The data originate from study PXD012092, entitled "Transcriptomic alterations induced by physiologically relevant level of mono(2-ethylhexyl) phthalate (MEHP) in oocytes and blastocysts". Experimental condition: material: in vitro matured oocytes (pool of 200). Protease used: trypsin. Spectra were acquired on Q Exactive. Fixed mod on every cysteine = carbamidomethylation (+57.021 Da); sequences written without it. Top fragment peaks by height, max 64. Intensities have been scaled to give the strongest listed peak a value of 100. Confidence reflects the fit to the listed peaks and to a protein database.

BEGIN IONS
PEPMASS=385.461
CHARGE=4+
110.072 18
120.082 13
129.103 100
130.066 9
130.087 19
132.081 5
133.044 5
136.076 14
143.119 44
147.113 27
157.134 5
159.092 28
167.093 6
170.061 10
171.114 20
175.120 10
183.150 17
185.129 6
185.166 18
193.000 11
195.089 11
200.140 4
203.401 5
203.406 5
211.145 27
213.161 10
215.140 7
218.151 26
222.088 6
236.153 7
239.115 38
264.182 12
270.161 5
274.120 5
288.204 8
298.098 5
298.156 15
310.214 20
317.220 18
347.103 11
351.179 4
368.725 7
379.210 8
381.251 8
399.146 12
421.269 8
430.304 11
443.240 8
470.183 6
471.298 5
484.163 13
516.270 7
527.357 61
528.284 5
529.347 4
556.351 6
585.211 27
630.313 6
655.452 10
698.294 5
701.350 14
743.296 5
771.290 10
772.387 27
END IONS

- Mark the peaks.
  - 147.113: y1
- 218.151: y2
- 317.220: y3
- 430.304: y4
- 527.357: y5
- 264.182: y5²⁺
- 655.452: y6
- 421.269: y7²⁺
- 215.140: b2
- 698.294: b6
- 129.103: y1-H2O
- 130.087: y1-NH3
- 200.140: y2-H2O
- 310.214: internal-PLV
- 347.103: internal-CAD
- 381.251: internal-PLVA
- 399.146: internal-THC
- 470.183: internal-THCA
- 484.163: internal-HCAD
- 110.072: immonium H
- 133.044: immonium C(cam)
- 159.092: immonium W

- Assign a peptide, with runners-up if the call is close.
  LTHCADWKPLVAK
Confidence in the match: very high
Close rivals: n/a

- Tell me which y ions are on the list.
  y1, y2, y3, y4, y5, y6 and y7.

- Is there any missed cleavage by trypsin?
  None present.

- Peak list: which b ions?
  b2 and b6.

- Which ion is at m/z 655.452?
  What appears at m/z 655.452 is y6, namely the last 6 residues (KPLVAK), charge 1+.